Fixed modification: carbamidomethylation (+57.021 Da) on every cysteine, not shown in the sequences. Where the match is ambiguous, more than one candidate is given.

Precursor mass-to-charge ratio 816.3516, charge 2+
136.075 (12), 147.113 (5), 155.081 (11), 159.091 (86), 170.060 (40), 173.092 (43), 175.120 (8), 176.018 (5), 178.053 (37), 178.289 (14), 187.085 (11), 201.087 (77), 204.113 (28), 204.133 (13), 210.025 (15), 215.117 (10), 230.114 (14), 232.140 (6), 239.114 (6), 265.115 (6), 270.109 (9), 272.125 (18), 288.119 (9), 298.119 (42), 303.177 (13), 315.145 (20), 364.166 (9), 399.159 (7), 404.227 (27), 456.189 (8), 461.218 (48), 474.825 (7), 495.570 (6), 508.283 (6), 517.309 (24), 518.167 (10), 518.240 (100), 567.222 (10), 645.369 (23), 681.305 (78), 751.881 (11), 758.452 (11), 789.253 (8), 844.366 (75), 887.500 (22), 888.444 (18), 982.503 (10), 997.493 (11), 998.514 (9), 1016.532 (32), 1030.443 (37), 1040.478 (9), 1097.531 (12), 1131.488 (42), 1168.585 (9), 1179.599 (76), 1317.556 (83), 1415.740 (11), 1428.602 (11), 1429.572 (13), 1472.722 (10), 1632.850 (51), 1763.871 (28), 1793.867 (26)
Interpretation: WQGETWYYGPCGK
Reliability: near certain, 99%
Other possibilities: none
Modified residues: only the fixed ones
Intensity explained: 45%
Backbone bonds with an ion: 10 of 12
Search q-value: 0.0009
Organism: Mus musculus
Stretches of unproven order: W1-Q2, G3-E4
Peak identities: 518.24 is y5+; 159.09 is imm W; 1317.56 is y11+; 681.31 is y6+; 844.37 is y7+; 461.22 is y4+; 1131.49 is y9+; 298.12 is b2-NH3+; 1030.44 is y8+; 315.15 is b2+; 204.13 is y2+; 136.08 is imm Y; 1428.60 is y12-NH3+; 155.08 is internal-GP; 288.12 is internal-GET; 364.17 is y3+; 270.11 is internal-GET-H2O; 147.11 is y1+

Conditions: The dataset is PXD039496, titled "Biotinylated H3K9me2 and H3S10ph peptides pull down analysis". The sample comes from Mus musculus. Recorded for this sample: strain: EGFP-SSC cell line; material: spermatogonial stem cell lysate; treatment: H3S10ph peptide bait; time: 48 h differentiation co-culture; extract: biotin-streptavidin peptide pull-down, on-bead digest. Digestion was done with trypsin. Source instrument: Orbitrap Fusion Lumos. Peaks come from MaxQuant's processed lists, in which most multiply charged fragments are given as 1+.